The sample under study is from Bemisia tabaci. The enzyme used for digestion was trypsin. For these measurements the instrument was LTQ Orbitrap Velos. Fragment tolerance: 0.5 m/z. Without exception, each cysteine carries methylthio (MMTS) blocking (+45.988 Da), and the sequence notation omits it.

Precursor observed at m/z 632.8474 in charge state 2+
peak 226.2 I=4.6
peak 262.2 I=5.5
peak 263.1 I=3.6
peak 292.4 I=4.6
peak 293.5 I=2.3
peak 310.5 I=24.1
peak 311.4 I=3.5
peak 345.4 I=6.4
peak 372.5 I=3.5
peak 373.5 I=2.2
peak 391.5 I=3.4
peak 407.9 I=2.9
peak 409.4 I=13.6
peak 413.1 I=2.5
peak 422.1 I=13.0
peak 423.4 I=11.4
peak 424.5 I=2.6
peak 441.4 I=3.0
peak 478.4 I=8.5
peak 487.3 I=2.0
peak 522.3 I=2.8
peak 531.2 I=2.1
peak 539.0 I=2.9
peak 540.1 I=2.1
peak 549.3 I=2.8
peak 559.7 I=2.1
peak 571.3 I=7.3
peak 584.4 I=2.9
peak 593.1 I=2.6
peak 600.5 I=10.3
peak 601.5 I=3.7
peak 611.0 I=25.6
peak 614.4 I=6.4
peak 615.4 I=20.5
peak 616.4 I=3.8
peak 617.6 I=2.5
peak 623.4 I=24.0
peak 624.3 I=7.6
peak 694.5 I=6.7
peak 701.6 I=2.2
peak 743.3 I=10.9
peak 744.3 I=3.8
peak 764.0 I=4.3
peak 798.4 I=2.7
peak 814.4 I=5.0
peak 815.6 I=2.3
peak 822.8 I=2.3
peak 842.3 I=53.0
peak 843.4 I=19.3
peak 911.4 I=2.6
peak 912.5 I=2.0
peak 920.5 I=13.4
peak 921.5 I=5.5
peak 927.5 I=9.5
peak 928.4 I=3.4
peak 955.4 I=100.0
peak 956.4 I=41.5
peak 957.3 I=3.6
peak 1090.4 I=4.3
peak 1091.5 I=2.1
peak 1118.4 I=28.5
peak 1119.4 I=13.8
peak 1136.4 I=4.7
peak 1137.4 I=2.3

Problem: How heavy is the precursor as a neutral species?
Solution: 1263.680 Da, found by subtracting 1.00728 from the m/z and multiplying the difference by 2.

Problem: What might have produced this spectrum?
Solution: TSRPETAVIYK 99%

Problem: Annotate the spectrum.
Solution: 955.4 b9 | 842.3 b8 | 956.4 b9 M+1 | 1118.4 b10 | 310.5 y2 | 843.4 b8 M+1 | 1119.4 b10 M+1 | 920.5 y8 | 422.1 b8^2+ | 423.4 y3 | 743.3 b7 | 927.5 a9 | 478.4 b9^2+ | 571.3 b5 | 694.5 y6 | 921.5 y8 M+1 | 814.4 a8 | 744.3 b7 M+1 | 522.3 y4 | 424.5 y3 M+1

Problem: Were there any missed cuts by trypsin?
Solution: No missed cleavages.

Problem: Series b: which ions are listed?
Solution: b5, b7, b8, b9 and b10.